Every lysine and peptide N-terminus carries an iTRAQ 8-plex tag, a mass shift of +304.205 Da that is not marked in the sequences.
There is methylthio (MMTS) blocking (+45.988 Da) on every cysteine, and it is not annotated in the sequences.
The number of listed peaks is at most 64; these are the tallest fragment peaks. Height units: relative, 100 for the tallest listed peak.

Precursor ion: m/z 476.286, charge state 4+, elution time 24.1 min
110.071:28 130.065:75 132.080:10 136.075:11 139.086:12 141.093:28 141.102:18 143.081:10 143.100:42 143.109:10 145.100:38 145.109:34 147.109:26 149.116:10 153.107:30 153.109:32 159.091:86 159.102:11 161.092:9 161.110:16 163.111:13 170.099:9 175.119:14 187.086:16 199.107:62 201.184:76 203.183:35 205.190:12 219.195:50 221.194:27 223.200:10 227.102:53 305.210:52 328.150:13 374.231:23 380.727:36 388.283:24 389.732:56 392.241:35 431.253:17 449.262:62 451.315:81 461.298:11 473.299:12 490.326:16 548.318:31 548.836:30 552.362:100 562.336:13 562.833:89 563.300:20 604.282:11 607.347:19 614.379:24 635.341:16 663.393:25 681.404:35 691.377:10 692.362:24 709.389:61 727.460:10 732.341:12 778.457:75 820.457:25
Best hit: SGWGKPETK, very high, 99%
PTMs: only the fixed ones; Chemical formula: C65[13C]21H140N21[15N]3O23; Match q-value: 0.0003; Order not shown by the fragments: none
Explained peaks:
159.09: imm. W
305.21: tag ion
328.15: PET internal
380.73: y4-H2O²⁺
389.73: y4²⁺
392.24: b1
431.25: b2-H2O
449.26: b2
451.32: y1
552.36: y2
562.83: b5²⁺
607.35: a3
635.34: b3
663.39: y3-H2O
681.40: y3
692.36: b4
778.46: y4

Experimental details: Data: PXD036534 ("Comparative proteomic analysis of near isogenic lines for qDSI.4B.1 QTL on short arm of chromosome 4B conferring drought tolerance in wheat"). Biological source: Triticum aestivum. Conditions of this sample: strain: near-isogenic line pair qDSI.4B.1-8; material: flag leaf; time: 7 days after anthesis; fraction: 8. The protease used was trypsin. Measured on Q Exactive HF.